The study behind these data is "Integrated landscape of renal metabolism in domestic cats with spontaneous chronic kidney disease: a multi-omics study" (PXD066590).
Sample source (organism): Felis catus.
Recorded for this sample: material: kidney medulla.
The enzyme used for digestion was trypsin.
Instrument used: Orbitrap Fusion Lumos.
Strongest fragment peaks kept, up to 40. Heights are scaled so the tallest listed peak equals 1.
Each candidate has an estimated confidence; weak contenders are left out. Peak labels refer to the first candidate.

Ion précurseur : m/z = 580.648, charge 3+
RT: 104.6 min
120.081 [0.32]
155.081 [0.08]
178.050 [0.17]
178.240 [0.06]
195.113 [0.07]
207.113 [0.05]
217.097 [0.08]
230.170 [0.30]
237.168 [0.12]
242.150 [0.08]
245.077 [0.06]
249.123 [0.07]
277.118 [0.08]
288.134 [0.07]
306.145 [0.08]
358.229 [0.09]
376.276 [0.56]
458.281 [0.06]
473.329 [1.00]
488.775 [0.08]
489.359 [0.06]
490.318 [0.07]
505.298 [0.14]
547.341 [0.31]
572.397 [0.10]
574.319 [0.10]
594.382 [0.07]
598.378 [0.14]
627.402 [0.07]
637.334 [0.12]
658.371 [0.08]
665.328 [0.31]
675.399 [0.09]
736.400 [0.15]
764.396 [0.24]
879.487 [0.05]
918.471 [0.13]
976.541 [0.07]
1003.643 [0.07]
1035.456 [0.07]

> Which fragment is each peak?
y1+: 376.276
immonium F: 120.081
b3+: 665.328
y3+: 547.341
whole tag: 230.170
b4+: 764.396
a4+: 736.400
b2+: 505.298
b6+: 918.471
a3+: 637.334
y4+: 675.399
b1+: 358.229
y7++: 488.775
int. PG: 155.081
y4-NH3+: 658.371
y2+: 490.318
y7+: 976.541
y6+: 879.487

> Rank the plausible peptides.
[+229.1629]-QFC[+57.0215]VPGFQGNK[+229.1629], 99%

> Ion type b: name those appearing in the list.
b1, b2, b3, b4 and b6.

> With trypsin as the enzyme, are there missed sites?
The peptide contains none.

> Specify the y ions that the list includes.
y1, y2, y3, y4, y6 and y7.

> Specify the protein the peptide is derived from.
Choline transporter-like protein (SLC44A2, A0ABI8AKK4), residues 137 to 147.